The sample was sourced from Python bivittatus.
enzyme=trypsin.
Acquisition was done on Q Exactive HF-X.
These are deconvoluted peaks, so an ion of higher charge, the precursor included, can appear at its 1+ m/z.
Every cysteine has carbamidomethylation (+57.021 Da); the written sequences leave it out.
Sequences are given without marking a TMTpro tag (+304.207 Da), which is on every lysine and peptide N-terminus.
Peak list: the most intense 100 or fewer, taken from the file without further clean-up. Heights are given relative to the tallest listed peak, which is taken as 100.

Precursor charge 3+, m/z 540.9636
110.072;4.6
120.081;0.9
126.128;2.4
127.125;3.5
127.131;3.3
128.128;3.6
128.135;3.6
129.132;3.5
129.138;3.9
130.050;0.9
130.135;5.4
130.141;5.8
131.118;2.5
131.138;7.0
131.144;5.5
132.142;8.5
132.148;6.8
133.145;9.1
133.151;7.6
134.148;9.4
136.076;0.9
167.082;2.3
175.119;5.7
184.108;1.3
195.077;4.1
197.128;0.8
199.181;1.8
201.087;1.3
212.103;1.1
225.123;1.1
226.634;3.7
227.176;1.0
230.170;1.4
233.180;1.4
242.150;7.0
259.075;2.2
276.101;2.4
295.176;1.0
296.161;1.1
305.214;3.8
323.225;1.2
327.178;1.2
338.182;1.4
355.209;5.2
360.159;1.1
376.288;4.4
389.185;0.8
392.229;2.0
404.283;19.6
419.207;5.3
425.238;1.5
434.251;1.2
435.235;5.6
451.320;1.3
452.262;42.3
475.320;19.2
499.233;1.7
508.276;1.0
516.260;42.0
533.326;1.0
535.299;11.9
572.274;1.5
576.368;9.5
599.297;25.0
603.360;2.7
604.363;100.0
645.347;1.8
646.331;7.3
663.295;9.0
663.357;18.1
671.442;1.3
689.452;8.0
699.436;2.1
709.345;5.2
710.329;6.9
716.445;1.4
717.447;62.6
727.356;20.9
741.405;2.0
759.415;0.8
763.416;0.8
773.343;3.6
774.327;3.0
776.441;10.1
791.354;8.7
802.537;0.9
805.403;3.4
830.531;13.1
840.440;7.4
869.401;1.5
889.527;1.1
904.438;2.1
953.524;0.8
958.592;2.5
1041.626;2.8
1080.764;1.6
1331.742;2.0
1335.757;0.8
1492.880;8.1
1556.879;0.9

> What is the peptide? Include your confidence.
VAEILQM(ox)PPM(ox)R, probability 0.99

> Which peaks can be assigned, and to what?
175.12  y1
419.21  y3
516.26  y4
663.30  y5
791.35  y6
904.44  y7
404.28  b1
475.32  b2
604.36  b3
717.45  b4
830.53  b5
958.59  b6
355.21  y3-CH4SO
452.26  y4-CH4SO
499.23  y4-NH3
599.30  y5-CH4SO
727.36  y6-CH4SO
774.33  y6-NH3
840.44  y7-CH4SO
953.52  y8-CH4SO
699.44  b4-H2O
1041.63  b7-CH4SO
376.29  a1
576.37  a3
689.45  a4
802.54  a5
199.18  int. IL-CO
201.09  int. AE
227.18  int. IL
242.15  int. LQ
276.10  int. QM(ox)
389.19  int. LQM(ox)
305.21  intact tag
126.13  tag reporter
127.13  tag reporter
127.13  tag reporter
128.13  tag reporter
128.14  tag reporter
129.13  tag reporter
129.14  tag reporter
130.14  tag reporter
130.14  tag reporter
131.14  tag reporter
131.14  tag reporter
132.14  tag reporter
132.15  tag reporter
133.15  tag reporter
133.15  tag reporter
134.15  tag reporter

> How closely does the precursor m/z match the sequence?
Referenced to the computed m/z of 540.9639, the error is -0.6 ppm.

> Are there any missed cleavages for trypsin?
Count: 0.

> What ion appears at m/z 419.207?
m/z 419.207: y3, the last 3 residues (PMR), charge 1+.